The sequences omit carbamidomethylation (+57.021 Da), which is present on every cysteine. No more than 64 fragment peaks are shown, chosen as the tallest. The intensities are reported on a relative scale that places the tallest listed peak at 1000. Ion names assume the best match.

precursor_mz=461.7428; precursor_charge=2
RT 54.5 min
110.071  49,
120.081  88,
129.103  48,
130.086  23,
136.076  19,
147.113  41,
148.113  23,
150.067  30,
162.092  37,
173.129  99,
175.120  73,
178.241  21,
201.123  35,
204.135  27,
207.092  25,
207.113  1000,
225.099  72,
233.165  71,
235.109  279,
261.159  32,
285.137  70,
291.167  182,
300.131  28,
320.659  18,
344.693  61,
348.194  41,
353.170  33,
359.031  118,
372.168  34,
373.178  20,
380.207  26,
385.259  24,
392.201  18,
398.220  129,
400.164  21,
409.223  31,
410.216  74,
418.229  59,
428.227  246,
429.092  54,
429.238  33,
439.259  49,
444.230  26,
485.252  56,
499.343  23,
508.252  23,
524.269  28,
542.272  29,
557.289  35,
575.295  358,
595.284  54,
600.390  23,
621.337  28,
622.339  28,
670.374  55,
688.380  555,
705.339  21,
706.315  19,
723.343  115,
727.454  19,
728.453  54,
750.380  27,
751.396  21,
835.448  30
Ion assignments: y1 = 147.113, y2 = 204.135, y3 = 291.167, y4 = 428.227, y5 = 575.295, y6 = 688.380, y6²⁺ = 344.693, y7 = 835.448, y7²⁺ = 418.229, b2 = 235.109, b3 = 348.194, y1-H2O = 129.103, y1-NH3 = 130.086, y4-H2O = 410.216, y5-H2O = 557.289, y6-H2O = 670.374, y7-H2O²⁺ = 409.223, a2 = 207.113, HS internal = 225.099, FL-CO internal = 233.165, FL internal = 261.159, FH internal = 285.137, FHS internal = 372.168, LFH internal = 398.220, LFHS internal = 485.252, imm. H = 110.071, imm. F = 120.081
Best match: SFLFHSGK
Chance of being right: 0.99
Alternatives: n/a
Modified residues: none
Share of listed intensity explained: 74%
Protein match: Transcriptional activator plp-1 (plp-1, Q94230)
Location: 174-181
Observed mass: 921.471 Da
Residues whose order the peaks leave open: none

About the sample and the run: Sample: Caenorhabditis elegans. Sample details: material: whole body; genotype: wild type; treatment: Escherichia coli OP50 (control); time: 12 h post L4 (young adult); medium: peptone-free medium plates. The digest was prepared with trypsin. MS/MS on Orbitrap Fusion Lumos, fragmentation by HCD.